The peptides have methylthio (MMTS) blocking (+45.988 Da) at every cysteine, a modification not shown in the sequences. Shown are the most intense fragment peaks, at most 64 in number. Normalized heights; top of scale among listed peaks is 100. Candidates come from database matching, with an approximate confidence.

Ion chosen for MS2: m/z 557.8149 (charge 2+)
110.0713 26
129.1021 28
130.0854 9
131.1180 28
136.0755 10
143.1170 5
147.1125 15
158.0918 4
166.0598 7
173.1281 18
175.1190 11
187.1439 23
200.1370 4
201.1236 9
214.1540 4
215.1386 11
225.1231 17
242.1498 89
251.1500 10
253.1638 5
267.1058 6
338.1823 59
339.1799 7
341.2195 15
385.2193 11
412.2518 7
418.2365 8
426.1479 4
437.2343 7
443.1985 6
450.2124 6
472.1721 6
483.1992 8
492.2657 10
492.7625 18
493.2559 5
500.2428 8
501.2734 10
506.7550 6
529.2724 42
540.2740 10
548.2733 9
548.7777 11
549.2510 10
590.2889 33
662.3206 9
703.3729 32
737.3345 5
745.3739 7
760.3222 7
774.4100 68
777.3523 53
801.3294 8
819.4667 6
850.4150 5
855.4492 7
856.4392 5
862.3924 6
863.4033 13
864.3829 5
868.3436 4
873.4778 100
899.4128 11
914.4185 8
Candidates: {"LQVALGDRDK": "near certain"}
Modifications: none | Chemical formula: C47H83N15O16 | Monoisotopic mass: 1113.6142 Da | Intensity explained: 46% | Bond coverage: 7 of 9 | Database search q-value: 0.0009 | Species: Rattus norvegicus | Precursor neutral mass: 1113.615 Da | Order not fixed by the main ion series: G6-D7, R8-D9
Peak identities:
110.0713 26 unknown
129.1021 28 y1-H2O
130.0854 9 y1-NH3
131.1180 28 unknown
136.0755 10 unknown
143.1170 5 unknown
147.1125 15 y1
158.0918 4 unknown
166.0598 7 unknown
173.1281 18 unknown
175.1190 11 unknown
187.1439 23 unknown
200.1370 4 unknown
201.1236 9 unknown
214.1540 4 a2
215.1386 11 unknown
225.1231 17 b2-NH3
242.1498 89 b2
251.1500 10 unknown
253.1638 5 unknown
267.1058 6 unknown
338.1823 59 unknown
339.1799 7 unknown
341.2195 15 b3
385.2193 11 unknown
412.2518 7 b4
418.2365 8 y3
426.1479 4 unknown
437.2343 7 unknown
443.1985 6 unknown
450.2124 6 unknown
472.1721 6 unknown
483.1992 8 unknown
492.2657 10 y9-H2O²⁺
492.7625 18 y9-NH3²⁺
493.2559 5 unknown
500.2428 8 unknown
501.2734 10 y9²⁺
506.7550 6 unknown
529.2724 42 unknown
540.2740 10 unknown
548.2733 9 unknown
548.7777 11 unknown
549.2510 10 unknown
590.2889 33 y5
662.3206 9 unknown
703.3729 32 y6
737.3345 5 unknown
745.3739 7 unknown
760.3222 7 unknown
774.4100 68 y7
777.3523 53 unknown
801.3294 8 unknown
819.4667 6 unknown
850.4150 5 unknown
855.4492 7 unknown
856.4392 5 unknown
862.3924 6 unknown
863.4033 13 unknown
864.3829 5 unknown
868.3436 4 unknown
873.4778 100 y8
899.4128 11 unknown
914.4185 8 unknown

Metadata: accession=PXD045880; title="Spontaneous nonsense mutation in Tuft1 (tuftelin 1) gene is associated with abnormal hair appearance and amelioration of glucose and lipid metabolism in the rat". The sample was taken from Rattus norvegicus. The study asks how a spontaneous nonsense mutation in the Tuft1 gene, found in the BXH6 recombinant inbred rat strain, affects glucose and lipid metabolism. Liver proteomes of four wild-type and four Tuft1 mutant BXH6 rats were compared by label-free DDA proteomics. The sample: strain: BXH6 recombinant inbred; material: liver; genotype: wild type. The proteins underwent trypsin digestion. The spectra come from Orbitrap Exploris 480, and fragmentation was by HCD.